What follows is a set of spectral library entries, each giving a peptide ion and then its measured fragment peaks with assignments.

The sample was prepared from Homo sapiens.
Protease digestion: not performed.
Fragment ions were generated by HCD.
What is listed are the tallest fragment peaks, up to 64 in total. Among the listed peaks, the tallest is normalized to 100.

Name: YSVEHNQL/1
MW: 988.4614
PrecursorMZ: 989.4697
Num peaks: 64
110.071 80 imm(H)
146.549 20
146.563 19
178.258 17
221.103 14
224.114 8 internal HN-CO
228.113 22
243.109 23 internal NQ
249.098 25 internal EH-H2O
251.103 13 b2
252.109 69 internal HN
256.108 8
267.109 44 internal EH
298.143 8
332.161 20
339.168 13
343.141 13
357.178 9
362.158 11
363.142 17 internal EHN-H2O
366.178 12 internal VEH
374.204 17 y3
380.167 23 internal HNQ
381.153 34 internal EHN
424.200 15
449.215 9
453.210 13 internal SVEH
463.198 9
476.229 10
477.210 10
479.216 16 b4
491.201 9
493.253 8 y4-H2O
494.235 34 y4-NH3
509.208 15 internal EHNQ
511.262 95 y4
567.251 8
570.265 14
571.251 15
588.279 91 a5
598.265 16 b5-H2O
605.270 14
616.272 100 b5
622.296 10 y5-H2O
623.287 8 y5-NH3
640.306 19 y5
685.289 22
702.326 16 a6
712.305 18 b6-H2O
713.290 10 b6-NH3
730.318 86 b6
739.381 13 y6
747.346 28
748.331 8
826.396 7 y7
830.379 10 a7
840.367 8 b7-H2O
841.349 15 b7-NH3
858.373 46 b7
859.362 22
876.393 12
944.452 11
971.471 16 prec-H2O
972.433 41 prec-NH3
Confidence in the match: firm, 99%

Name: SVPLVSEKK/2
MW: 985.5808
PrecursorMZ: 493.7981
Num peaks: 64
110.071 3
114.091 2
129.103 12 y1-H2O
130.086 4 y1-NH3
144.064 2
147.112 9 y1
159.113 59 a2
173.128 7
175.120 5
178.266 9
183.149 21 internal PL-CO
185.091 3
187.108 15 b2
189.087 5
199.071 8
201.124 2
211.145 21 internal PL
240.134 3 internal EK-H2O
242.114 10
244.265 2
258.144 3 internal EK
264.762 2
270.109 12
275.207 11 y2
275.538 2
310.211 6 internal VPL
313.889 3
315.525 2
333.095 3
341.147 5
345.179 3 internal SEK
349.724 3
391.743 5 y7-H2O^2
400.747 100 y7^2
404.223 12
439.687 2
491.280 14 y4
500.283 3
508.271 3
517.309 11
518.303 3
526.286 5 internal PLVSE
553.312 3
590.352 32 y5
628.338 9
645.369 13
646.358 3
654.383 7 internal PLVSEK
672.392 3
686.875 3
698.432 3
699.382 7
700.375 3
703.432 19 y6
716.399 12
741.416 3
770.418 6
771.412 3
772.977 2
775.383 3
796.764 3
797.499 3
800.487 68 y7
951.025 2
Confidence in the match: firm, 99%

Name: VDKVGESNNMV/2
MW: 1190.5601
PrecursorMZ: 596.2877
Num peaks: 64
110.072 11
118.086 16 y1
124.554 4
125.935 3
129.102 49
139.531 4
146.555 13
149.392 3
153.414 4
169.097 11
178.254 13
178.273 11
186.123 8
187.107 14 a2
215.103 20 b2
226.119 12
244.129 13 internal DK
249.126 28 y2
251.152 9
316.126 10 internal SNN
325.187 8 b3-H2O
343.198 15 b3
385.286 7
424.259 12 b4-H2O
441.210 8
442.265 31 b4
449.719 8
458.234 6
463.717 11 b9-NH3^2
472.229 29 b9^2
482.238 9
484.177 8
491.238 20
491.738 20
499.290 10 b5
499.750 32
529.259 10
556.585 7
573.762 11
574.796 7
586.789 7
628.334 15 b6
712.345 8
715.366 10 b7
729.348 21
730.332 9
733.292 9 y7-NH3
749.443 7
777.522 7
809.337 8
827.346 9
829.404 24 b8
844.381 11
860.383 9
925.429 8 b9-H2O
926.415 32 b9-NH3
927.400 8
943.449 100 b9
955.309 8
977.490 16
1071.577 7
1074.486 15 b10
1075.487 22 y10-NH3
1092.485 15 y10
Confidence in the match: firm, 99%

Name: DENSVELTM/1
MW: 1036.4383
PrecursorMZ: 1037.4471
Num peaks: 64
159.113 3
178.250 4
178.270 10
184.072 4
187.109 4
197.129 2
201.124 3
202.082 6
215.139 5
217.082 6 a2
229.118 4
243.135 3
244.092 4
245.077 22 b2
251.107 9 y2
253.167 4
283.141 3 internal NSV-H2O
284.126 4
295.104 3
301.150 2 internal NSV
313.115 5
316.149 5 internal SVE
326.172 2 internal ELT-H2O
341.111 5
344.182 3 internal ELT
359.120 14 b3
367.156 3
372.179 3
385.171 4
395.158 3
401.131 4
405.263 7
410.133 5
412.182 2
413.170 5
428.141 36 b4-H2O
430.193 4 internal ENSV
433.259 2
440.177 2
446.152 17 b4
482.190 5
496.206 2
499.217 4
500.201 7
509.204 3
517.221 3
527.208 13 b5-H2O
545.221 4 b5
611.235 3
657.234 3 b6-NH3
674.265 4 b6
703.384 3
858.485 3
859.490 7
873.505 2
874.509 5
903.503 3
924.486 2
971.566 29
972.569 61
973.572 100
1019.557 5
1021.535 3
1022.542 4
Confidence in the match: firm, 99%

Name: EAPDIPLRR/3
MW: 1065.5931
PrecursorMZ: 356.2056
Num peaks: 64
110.060 3
110.072 9
112.087 4 imm(R-NH3)
115.087 3
120.081 16
129.102 8
130.086 2
136.076 8
141.102 4
155.082 41
156.076 17
173.092 21 a2
175.119 30 y1
178.270 3
183.076 11 b2-H2O
183.113 3
183.150 3
185.093 10 internal PD-CO
201.087 3 b2
201.124 29
213.087 34 internal PD
219.640 2
225.099 5
239.149 4
243.109 16
261.676 2
262.669 8 y4-NH3^2
271.182 60 y4^2
285.011 9
286.010 15
287.008 4
289.512 33 y7^3
304.695 4
322.249 3
326.172 3 internal PDI
327.724 100 y5^2
338.184 2
340.259 5
347.222 5
367.246 4 internal PLR
376.728 4 y6-NH3^2
385.238 53 y6^2
397.183 3
425.255 2 y7-NH3^2
427.280 4 y3-NH3
433.764 34 y7^2
444.304 3 y3
454.250 3
480.256 2
480.332 3 internal IPLR
481.258 5
481.330 3
482.259 9
493.793 3
498.344 4
499.341 5
524.331 24 y4-NH3
541.358 25 y4
565.307 2
613.371 4
637.411 3 y5-NH3
710.421 2
752.433 6
769.471 3 y6
Confidence in the match: firm, 99%

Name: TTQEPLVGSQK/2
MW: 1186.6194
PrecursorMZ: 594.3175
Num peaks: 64
110.072 4
129.102 12 y1-H2O
130.087 13 y1-NH3
136.076 5
147.114 4 y1
157.097 6 internal VG
175.106 18 a2
175.121 6
178.258 6
183.151 3
185.092 12 b2-H2O
203.085 5
203.104 12 b2
212.105 5 internal TQ-H2O
213.089 3
230.114 16 internal TQ
240.098 8 internal QE-H2O
241.083 5
258.110 14 internal QE
285.011 4
286.010 3
299.063 3
313.150 14 b3-H2O
331.164 5 b3
343.127 3
355.070 8
356.070 16
362.204 6 y3
364.718 9 y7^2
401.216 4 y4-H2O
419.225 28 y4
454.752 3
460.206 7 b4
479.778 4
484.263 14 y9-H2O^2
494.157 4
518.293 16 y5
537.306 7
545.774 4
546.209 3
554.699 3
555.192 5
561.790 3
563.303 3
564.197 3
564.704 3
575.712 4
576.203 3
584.710 7
585.310 10 prec-H2O^2
608.322 3
631.384 6 y6
674.394 5
710.419 6 y7-H2O
728.430 100 y7
745.433 7
785.397 3
839.460 11 y8-H2O
857.475 29 y8
908.490 6
967.517 5 y9-H2O
968.510 15 y9-NH3
985.531 19 y9
1012.536 3
Confidence in the match: firm, 99%